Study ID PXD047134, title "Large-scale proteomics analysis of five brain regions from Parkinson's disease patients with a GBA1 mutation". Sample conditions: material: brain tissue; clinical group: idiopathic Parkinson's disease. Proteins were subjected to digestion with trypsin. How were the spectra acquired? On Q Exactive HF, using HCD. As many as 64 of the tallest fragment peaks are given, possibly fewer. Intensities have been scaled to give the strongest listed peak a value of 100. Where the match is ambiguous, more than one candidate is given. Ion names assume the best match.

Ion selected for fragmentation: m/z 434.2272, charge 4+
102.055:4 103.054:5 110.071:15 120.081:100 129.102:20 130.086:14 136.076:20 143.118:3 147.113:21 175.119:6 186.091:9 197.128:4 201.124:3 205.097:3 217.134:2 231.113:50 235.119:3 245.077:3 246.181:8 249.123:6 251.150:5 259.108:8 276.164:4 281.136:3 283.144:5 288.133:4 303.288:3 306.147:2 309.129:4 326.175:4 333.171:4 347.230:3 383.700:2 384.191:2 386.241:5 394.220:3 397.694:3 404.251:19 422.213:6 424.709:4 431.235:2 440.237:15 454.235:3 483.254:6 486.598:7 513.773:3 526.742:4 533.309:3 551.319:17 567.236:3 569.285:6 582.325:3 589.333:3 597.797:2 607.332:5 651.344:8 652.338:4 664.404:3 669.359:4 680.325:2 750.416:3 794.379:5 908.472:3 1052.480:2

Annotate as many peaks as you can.
102.055 -> a1 | 110.071 -> imm(H) | 120.081 -> imm(F) | 129.102 -> y1-H2O | 130.086 -> y1-NH3 | 147.113 -> y1 | 201.124 -> internal-TV | 205.097 -> internal-FG | 245.077 -> internal-DE | 246.181 -> y2 | 249.123 -> a2 | 251.150 -> internal-HI | 259.108 -> b2-H2O | 276.164 -> y5^2 | 306.147 -> a3 | 309.129 -> internal-GGGH | 347.230 -> y3 | 386.241 -> y4-H2O | 404.251 -> y4 | 486.598 -> y14^3 | 526.742 -> b10-H2O^2 | 533.309 -> y5-H2O | 551.319 -> y5 | 567.236 -> b6-H2O | 664.404 -> y6 | 908.472 -> y8 | 1052.480 -> b10-H2O

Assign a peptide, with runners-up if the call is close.
EFGGGHIKDELFGTVK
Confidence in the match: 99%
Other possibilities: none in contention

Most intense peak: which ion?
That's imm(F) at m/z 120.081, in other words the immonium ion of phenylalanine.

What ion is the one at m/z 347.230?
The ion y3 gives the peak at m/z 347.230; it corresponds to the last 3 residues (TVK), charge 1+.

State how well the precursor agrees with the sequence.
Expected m/z 434.2269; deviation +0.7 ppm.